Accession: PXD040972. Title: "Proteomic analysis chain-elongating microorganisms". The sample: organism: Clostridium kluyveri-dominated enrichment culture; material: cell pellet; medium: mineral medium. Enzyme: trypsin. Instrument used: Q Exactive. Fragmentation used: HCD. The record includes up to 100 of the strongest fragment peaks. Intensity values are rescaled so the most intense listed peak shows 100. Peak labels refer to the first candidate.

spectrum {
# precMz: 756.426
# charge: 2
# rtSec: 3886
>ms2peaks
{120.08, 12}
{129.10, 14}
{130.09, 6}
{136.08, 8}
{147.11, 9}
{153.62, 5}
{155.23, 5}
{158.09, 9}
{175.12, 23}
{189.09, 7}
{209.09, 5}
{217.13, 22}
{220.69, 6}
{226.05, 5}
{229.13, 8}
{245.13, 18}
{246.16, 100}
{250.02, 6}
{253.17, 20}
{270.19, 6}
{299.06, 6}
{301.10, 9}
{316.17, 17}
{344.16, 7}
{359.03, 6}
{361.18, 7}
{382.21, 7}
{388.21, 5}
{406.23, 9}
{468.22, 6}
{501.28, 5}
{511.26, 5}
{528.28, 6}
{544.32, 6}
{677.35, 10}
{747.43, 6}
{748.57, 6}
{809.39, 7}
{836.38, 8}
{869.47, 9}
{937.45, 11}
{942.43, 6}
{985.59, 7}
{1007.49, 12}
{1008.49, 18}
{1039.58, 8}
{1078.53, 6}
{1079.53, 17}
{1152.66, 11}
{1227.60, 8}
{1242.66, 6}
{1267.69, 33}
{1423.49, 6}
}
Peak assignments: 158.09 y1-17; 175.12 y1; 229.13 y2-17; 246.16 y2; 253.17 b2-17; 270.19 b2; 382.21 b3-17; 528.28 b4; 544.32 y5; 747.43 p-18^2; 869.47 b7; 1039.58 b9; 1152.66 b10; 1242.66 y11
Putative peptide: LREEVEIVAINAR
Assignment confidence: 0.90
Modified residues: none
Theoretical neutral mass: 1510.8467 Da
Matched intensity: 38%
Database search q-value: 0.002
Neutral mass: 1510.837 Da